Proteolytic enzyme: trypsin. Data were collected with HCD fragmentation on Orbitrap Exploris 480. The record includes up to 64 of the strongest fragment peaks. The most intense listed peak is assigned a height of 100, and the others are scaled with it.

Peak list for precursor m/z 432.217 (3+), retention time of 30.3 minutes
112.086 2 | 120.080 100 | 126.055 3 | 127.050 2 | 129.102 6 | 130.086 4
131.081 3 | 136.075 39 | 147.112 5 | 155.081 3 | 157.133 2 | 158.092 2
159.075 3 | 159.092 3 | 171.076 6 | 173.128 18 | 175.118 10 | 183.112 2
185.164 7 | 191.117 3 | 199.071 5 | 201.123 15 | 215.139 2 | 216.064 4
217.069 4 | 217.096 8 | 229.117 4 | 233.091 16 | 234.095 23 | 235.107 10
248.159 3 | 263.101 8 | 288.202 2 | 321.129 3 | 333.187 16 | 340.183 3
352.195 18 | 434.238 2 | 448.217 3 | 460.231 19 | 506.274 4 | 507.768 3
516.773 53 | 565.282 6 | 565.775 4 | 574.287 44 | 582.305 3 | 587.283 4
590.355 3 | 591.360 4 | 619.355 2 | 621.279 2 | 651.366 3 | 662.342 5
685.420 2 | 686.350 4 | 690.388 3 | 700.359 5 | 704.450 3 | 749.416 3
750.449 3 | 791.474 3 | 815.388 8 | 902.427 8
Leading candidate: FDLSEVRDTGR (prob. 0.99)
Modifications: none | Intensity explained: 63% | Bonds covered: 7 of 10 | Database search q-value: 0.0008 | Order taken from the database: S4-E5, V6-R7, T9-G10
Labelled peaks: {"imm R-NH3": 112.086, "imm F": 120.080, "int(TG-CO)": 131.081, "y1-NH3": 158.092, "int(TG)": 159.075, "int(LS-CO)": 173.128, "y1": 175.118, "int(LS-H2O)": 183.112, "int(LS)": 201.123, "int(DL)": 229.117, "a2": 235.107, "b2": 263.101, "y3": 333.187, "y6 2+": 352.195, "y4": 448.217, "y8 2+": 460.231, "y9-H2O 2+": 507.768, "y9 2+": 516.773, "y10-H2O 2+": 565.282, "y10-NH3 2+": 565.775, "y10 2+": 574.287, "y5-NH3": 587.283, "y6-NH3": 686.350, "y8-NH3": 902.427}